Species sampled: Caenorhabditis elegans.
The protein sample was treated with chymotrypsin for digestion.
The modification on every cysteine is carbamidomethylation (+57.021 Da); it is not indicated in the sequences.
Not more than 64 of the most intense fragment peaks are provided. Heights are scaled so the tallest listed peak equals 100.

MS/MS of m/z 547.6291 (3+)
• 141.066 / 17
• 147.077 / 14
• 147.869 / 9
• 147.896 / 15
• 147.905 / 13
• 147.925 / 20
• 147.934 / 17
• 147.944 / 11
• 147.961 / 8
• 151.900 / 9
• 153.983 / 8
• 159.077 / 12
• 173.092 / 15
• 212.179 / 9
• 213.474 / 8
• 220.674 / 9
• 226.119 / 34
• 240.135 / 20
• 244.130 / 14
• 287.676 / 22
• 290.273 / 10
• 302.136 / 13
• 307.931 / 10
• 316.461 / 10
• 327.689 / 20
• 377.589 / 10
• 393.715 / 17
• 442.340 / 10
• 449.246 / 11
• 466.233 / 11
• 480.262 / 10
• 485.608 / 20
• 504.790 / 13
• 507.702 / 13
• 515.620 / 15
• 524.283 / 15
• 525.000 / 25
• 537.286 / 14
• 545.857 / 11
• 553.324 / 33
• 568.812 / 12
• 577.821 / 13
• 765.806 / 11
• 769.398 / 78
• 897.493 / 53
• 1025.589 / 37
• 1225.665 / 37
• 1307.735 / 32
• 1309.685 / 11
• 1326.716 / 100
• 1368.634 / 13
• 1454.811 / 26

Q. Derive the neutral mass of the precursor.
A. Multiplying (m/z − 1.00728) by 3 gives a neutral mass of 1639.865 Da.

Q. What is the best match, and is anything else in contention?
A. ADKTAEKKDTHRIQ (firm, 99%)

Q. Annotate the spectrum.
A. y1 = 147.077, a2 = 159.077, int TA = 173.092, b5^2 = 244.130, int TAE = 302.136, y5^2 = 327.689, y7^2 = 449.246, y12^3 = 485.608, y8-NH3^2 = 504.790, y4 = 553.324, y9-H2O^2 = 568.812, y9^2 = 577.821, y6 = 769.398, y7 = 897.493, y8 = 1025.589, y10 = 1225.665, y11-NH3 = 1309.685, y11 = 1326.716, y12 = 1454.811